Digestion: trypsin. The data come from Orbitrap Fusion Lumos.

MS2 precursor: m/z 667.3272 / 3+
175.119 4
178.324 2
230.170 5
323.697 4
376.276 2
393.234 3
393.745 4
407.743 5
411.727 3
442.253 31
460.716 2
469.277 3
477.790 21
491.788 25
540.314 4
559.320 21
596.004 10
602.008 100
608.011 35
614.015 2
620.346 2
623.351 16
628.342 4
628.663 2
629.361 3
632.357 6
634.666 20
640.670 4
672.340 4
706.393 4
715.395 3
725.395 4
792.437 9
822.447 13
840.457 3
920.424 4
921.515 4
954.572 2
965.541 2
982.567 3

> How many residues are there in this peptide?
15 residues in total.

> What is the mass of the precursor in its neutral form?
1998.960 Da; that is (m/z − 1.00728) times 3.

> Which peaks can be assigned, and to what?
y1+ 175.12; whole tag 230.17; b3++ 323.70; b1+ 393.23; b5++ 407.74; y8-H3PO4++ 411.73; b6-H3PO4++ 442.25; y8++ 460.72; b7-H3PO4++ 491.79; b8-H3PO4++ 540.31; y5+ 559.32; y6-H3PO4+ 628.34; b3-NH3+ 629.36; precursor-H3PO4+++ 634.67; b10-H3PO4++ 672.34; y7-H3PO4+ 725.40; y8-H3PO4+ 822.45; y8+ 920.42; y9-H3PO4+ 921.52; b7-H3PO4+ 982.57

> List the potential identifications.
(tmt)-YPRPAS(ph)VPPS(ph)PSLSR
Certainty: firm, 98%
Also possible: none in contention

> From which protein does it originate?
Glycogen [starch] synthase, muscle (Gys1, Q9Z1E4), residues 636 to 650.

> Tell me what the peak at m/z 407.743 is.
m/z 407.743 represents b5++, namely the first 5 residues (YPRPA), charge 2+.